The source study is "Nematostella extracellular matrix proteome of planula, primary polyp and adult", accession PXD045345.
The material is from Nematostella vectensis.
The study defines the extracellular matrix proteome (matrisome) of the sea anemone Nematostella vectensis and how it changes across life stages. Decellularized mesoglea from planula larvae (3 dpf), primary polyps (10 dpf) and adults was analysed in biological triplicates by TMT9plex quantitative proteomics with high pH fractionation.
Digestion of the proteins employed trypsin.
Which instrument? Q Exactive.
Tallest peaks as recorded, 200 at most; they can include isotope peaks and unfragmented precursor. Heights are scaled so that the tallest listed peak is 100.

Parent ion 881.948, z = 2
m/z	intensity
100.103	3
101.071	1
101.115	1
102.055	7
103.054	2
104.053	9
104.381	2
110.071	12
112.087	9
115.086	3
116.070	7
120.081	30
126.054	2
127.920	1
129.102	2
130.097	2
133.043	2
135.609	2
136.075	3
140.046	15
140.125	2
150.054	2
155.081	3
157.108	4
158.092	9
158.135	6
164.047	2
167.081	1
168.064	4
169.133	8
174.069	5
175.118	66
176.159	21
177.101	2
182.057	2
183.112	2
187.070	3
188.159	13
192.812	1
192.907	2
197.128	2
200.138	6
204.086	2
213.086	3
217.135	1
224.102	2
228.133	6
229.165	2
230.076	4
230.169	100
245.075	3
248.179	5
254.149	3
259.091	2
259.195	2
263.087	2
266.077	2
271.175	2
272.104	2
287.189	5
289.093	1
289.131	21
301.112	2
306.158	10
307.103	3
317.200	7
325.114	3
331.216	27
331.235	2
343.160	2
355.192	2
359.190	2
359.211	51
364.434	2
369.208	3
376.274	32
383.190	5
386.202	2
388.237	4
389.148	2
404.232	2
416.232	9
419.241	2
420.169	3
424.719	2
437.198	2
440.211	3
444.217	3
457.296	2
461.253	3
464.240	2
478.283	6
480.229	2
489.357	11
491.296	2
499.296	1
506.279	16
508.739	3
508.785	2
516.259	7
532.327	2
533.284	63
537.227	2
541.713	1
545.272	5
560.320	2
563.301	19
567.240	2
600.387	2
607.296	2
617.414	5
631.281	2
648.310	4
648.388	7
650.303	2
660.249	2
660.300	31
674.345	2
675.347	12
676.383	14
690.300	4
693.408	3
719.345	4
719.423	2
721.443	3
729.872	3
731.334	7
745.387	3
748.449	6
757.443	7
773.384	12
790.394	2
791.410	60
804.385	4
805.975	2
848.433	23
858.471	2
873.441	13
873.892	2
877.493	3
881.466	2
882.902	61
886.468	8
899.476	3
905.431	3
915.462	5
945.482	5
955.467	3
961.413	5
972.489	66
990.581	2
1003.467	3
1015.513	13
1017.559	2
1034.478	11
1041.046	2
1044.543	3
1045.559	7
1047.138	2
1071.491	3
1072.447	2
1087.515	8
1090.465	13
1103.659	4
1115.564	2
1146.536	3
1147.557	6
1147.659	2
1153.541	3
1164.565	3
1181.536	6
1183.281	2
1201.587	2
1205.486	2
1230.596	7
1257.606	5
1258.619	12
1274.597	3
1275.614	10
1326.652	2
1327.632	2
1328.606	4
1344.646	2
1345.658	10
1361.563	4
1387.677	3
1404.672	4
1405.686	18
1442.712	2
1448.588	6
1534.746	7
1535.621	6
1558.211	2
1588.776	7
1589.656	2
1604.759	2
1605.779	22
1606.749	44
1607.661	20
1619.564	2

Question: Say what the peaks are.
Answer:
mz,ion
175.118,y1
306.158,y2
419.241,y3
533.284,y4
648.310,y5
719.345,y6
915.462,y8
972.489,y9
1087.515,y10
359.211,b1
506.279,b2
563.301,b3
676.383,b4
791.410,b5
848.433,b6
945.482,b7
1044.543,b8
1344.646,b11
1588.776,b13
157.108,y1-H2O
158.092,y1-NH3
289.131,y2-NH3
516.259,y4-NH3
631.281,y5-NH3
955.467,y9-NH3
1326.652,b11-H2O
1327.632,b11-NH3
331.216,a1
478.283,a2
648.388,a4
873.441,prec-NH3++
155.081,int(GP)
169.133,int(PV-CO)
187.070,int(AD)
197.128,int(PV)
200.138,int(NI-CO)
228.133,int(NI)
230.076,int(DN)
254.149,int(GPV)
301.112,int(ADN)
343.160,int(DNI)
383.190,int(LDGP)
102.055,immonium E
104.053,immonium M
112.087,immonium R-NH3
120.081,immonium F
230.169,tag ion

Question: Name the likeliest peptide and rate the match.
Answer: [TMT6plex]-EFGLDGPVADNIMR
ID confidence: 90%
Other contenders: none in contention

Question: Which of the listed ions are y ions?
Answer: y1, y2, y3, y4, y5, y6, y8, y9 and y10.

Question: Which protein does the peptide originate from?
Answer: fumarate hydratase (NEMVEDRAFT_v1g237597, A7SYK1), residues 97 to 110.

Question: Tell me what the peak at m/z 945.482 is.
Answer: The peak at m/z 945.482 comes from b7, that is, the first 7 residues (EFGLDGP), charge 1+.

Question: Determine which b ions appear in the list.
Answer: b1, b2, b3, b4, b5, b6, b7, b8, b11 and b13.